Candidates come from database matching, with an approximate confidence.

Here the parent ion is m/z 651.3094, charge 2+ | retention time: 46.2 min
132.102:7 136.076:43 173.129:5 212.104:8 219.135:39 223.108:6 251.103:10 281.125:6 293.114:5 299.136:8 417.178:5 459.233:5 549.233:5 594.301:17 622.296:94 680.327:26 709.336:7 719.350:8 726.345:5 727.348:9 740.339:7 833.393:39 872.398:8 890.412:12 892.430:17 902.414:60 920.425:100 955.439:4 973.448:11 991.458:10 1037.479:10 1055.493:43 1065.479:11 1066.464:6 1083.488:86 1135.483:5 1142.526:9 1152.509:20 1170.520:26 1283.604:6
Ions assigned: y1 at 132.102, y2 at 219.135, y6 at 680.327, b4 at 459.233, b5 at 622.296, b6 at 719.350, b7 at 833.393, b8 at 920.425, b9 at 1083.488, b10 at 1170.520, b8-H2O at 902.414, b9-H2O at 1065.479, b9-NH3 at 1066.464, b10-H2O at 1152.509, a5 at 594.301, a8 at 892.430, a9 at 1055.493, a10 at 1142.526, internal-PN at 212.104, internal-SY-CO at 223.108, internal-SY at 251.103, internal-PNS-H2O at 281.125, internal-PNS at 299.136, internal-PNSYS at 549.233, immonium Y at 136.076
Sequence: SRQSYPNSYSL
Estimated probability: 0.99
Other candidates: nothing close
Modifications: none
Formula: C56H84N16O20
Monoisotopic mass: 1300.6048 Da
Precursor mass error: -0.4 ppm
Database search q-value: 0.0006
Protein: Solute carrier family 35 member E1 (SLC35E1, Q96K37)
Protein's organism: Homo sapiens
Precursor neutral mass: 1300.604 Da
Order not fixed by the main ion series: S1-S4

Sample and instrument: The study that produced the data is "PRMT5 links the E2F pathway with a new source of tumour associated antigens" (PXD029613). Sample organism: Homo sapiens. The samples were not digested with a protease. Source instrument: Orbitrap Fusion Lumos.